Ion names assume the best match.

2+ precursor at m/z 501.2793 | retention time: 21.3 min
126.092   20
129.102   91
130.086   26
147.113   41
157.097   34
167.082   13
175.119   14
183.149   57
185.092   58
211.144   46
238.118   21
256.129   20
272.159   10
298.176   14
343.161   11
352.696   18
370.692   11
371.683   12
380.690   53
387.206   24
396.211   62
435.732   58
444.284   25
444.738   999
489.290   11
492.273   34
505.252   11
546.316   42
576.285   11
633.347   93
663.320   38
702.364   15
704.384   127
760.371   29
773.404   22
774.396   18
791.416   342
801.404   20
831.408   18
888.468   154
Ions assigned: 147.113 -> y1+ | 489.290 -> y3+ | 546.316 -> y4+ | 633.347 -> y5+ | 704.384 -> y6+ | 352.696 -> y6++ | 791.416 -> y7+ | 396.211 -> y7++ | 888.468 -> y8+ | 444.738 -> y8++ | 211.144 -> b2+ | 298.176 -> b3+ | 129.102 -> y1-H2O+ | 130.086 -> y1-NH3+ | 773.404 -> y7-H2O+ | 774.396 -> y7-NH3+ | 387.206 -> y7-H2O++ | 435.732 -> y8-H2O++ | 183.149 -> a2+ | 492.273 -> precursor-H2O++ | 157.097 -> internal PS-CO | 167.082 -> internal PS-H2O | 185.092 -> internal PS | 238.118 -> internal PSA-H2O | 256.129 -> internal PSA | 343.161 -> internal PSAS
Best hit: IPSASGWRK
Chance of being right: 99%
Modifications: none; Formula: C45H72N14O12; Calculated monoisotopic mass: 1000.5454 Da; Precursor neutral mass: 1000.544 Da; Residues whose order the peaks leave open: W7-R8

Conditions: Method used for fragmentation: HCD. Material: synthetic peptides.